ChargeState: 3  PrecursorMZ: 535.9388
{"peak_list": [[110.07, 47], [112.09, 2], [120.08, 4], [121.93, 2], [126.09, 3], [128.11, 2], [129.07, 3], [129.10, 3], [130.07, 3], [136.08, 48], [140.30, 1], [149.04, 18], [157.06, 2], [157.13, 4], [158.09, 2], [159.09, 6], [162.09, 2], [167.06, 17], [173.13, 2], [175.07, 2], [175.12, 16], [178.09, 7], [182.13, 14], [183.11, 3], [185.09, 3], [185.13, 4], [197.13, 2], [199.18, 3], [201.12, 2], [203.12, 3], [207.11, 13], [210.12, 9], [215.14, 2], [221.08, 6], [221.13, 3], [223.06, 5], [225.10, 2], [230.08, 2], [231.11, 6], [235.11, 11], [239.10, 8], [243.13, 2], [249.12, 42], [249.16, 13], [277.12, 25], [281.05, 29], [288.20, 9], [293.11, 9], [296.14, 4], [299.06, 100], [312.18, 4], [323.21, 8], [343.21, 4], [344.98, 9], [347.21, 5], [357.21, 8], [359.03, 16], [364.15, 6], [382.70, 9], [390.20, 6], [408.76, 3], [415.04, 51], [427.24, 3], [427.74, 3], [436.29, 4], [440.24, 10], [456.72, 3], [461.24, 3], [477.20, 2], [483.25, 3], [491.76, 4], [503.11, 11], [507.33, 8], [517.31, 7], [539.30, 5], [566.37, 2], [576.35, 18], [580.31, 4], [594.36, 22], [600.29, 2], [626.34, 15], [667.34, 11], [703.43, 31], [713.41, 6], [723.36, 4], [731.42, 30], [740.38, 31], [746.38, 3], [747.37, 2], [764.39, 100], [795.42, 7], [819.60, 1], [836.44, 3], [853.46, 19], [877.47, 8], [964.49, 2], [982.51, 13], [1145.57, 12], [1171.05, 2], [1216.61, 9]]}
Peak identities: 175.12 = y1 +R, 312.18 = y2 +H, 440.24 = y3 +Q, 539.30 = y4 +V, 626.34 = y5 +S, 740.38 = y6 +N, 853.46 = y7 +L, 427.24 = y7++, 982.51 = y8 +E, 491.76 = y8++, 1145.57 = y9 +Y, 1216.61 = y10 +A, 277.12 = b2 +[+42.0106]-AY, 390.20 = b3 +I, 461.24 = b4 +A, 158.09 = y1-NH3, 723.36 = y6-NH3, 836.44 = y7-NH3, 964.49 = y8-H2O, 600.29 = y10-NH3++, 249.12 = a2, 364.15 = internal-AYE, 110.07 = imm(H), 112.09 = imm(R-NH3), 136.08 = imm(Y)
Likeliest peptide: [+42.0106]-AYIAYELNSVQHR
How sure: likely, 80%

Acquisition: The sample was sourced from Homo sapiens. The sample: strain: HEK293T; material: cell lysate pulldown; extract: neutravidin affinity pulldown. Cleaved with trypsin. Data acquired on Orbitrap Exploris 480. The peak lists were processed by MaxQuant, which moves fragments of known charge to their 1+ m/z.